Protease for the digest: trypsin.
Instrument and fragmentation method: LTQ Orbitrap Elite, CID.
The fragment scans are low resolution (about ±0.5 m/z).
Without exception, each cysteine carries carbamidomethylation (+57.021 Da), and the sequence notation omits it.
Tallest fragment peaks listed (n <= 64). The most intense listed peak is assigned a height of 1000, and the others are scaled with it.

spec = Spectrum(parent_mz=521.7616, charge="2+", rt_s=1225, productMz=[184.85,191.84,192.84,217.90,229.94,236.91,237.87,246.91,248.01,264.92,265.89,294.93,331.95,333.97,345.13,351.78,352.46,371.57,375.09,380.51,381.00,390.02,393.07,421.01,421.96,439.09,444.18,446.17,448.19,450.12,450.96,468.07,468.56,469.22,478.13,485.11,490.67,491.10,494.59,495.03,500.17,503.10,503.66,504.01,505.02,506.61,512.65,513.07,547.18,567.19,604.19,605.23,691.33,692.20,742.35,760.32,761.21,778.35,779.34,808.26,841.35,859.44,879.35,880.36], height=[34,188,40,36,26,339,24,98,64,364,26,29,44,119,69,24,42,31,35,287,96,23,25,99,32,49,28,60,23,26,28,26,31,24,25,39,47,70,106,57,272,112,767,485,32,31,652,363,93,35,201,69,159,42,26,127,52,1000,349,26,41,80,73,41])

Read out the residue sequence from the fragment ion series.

A neutral mass of 1041.509 Da follows from the precursor at m/z 521.7616 with charge 2+.

In the y series, reading runs from the C-terminus and begins at water plus a proton (19.018):
y? 345.13: +326.11 = maybe Y + Y
y? 446.17: +101.04 = T
y? 547.18: +101.01 = T
y? 604.19: +57.01 = G
y? 691.33: +87.14 = S
y? 778.35: +87.02 = S
y? 879.35: +101.00 = T
Subtracting the last y ion from MH+: 163.17 = Y

With a proton (1.007) as the starting point, the b ladder from the N-terminus reads:
b2 264.92: +263.91 = possibly T + Y (order not shown)
b4 439.09: +174.17 = maybe S + S

Together the steps give YTSSGTT<326.11>, with each open stretch written as its mass.

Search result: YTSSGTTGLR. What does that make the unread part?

GLR accounts for the 326.11 gap (calc. 326.207).
Its calculated mass is 1041.509 Da, and the precursor gives 1041.509.

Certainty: very high, 99%
Assigned peaks: a(2) = 236.91, b(2)-H2O = 246.91, b(2) = 264.92, b(3)-H2O = 333.97, y(3) = 345.13, b(4)-H2O = 421.01, b(4)-H2O 13C = 421.96, b(4) = 439.09, y(4) = 446.17, b(5)-H2O = 478.13, precursor-H2O^2+ = 512.65, y(5) = 547.18, y(6) = 604.19, y(6) 13C = 605.23, y(7) = 691.33, y(7) 13C = 692.20, y(8)-H2O = 760.32, y(8) = 778.35, y(8) 13C = 779.34, y(9) = 879.35, y(9) 13C = 880.36